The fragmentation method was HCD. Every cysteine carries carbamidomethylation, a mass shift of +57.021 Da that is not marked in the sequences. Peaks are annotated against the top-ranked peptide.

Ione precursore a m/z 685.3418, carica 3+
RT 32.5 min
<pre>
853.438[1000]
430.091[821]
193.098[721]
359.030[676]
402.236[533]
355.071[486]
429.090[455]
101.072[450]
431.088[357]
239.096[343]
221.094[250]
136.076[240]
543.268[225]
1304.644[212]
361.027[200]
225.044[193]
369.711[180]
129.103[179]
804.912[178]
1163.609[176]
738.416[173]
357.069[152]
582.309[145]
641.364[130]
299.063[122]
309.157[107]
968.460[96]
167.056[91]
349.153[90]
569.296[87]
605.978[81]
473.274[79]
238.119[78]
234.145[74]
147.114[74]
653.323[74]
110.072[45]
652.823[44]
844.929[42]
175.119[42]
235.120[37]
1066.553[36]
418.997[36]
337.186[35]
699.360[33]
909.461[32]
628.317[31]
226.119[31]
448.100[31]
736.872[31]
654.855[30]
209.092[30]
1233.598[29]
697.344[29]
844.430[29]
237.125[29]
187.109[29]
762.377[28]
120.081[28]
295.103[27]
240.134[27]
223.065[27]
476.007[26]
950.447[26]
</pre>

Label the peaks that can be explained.
101.072	immonium Q
110.072	immonium H
129.103	y1-H2O
136.076	immonium Y
147.114	y1
193.098	a2
221.094	b2
226.119	int. QP
234.145	y2
235.120	int. PH
240.134	int. PAA
309.157	int. PPN
337.186	int. PPAA
349.153	b3
369.711	y8^2
402.236	y4
473.274	y5
543.268	int. PPNPH
569.296	y18^3
582.309	y13^2
641.364	y7
699.360	y15^2
738.416	y8
804.912	y17^2
844.430	y18-H2O^2
844.929	y18-NH3^2
853.438	y18^2
1066.553	y12
1163.609	y13

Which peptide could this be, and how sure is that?
GYQPPNPHPGPSSPPAAPASK
P(correct): 0.99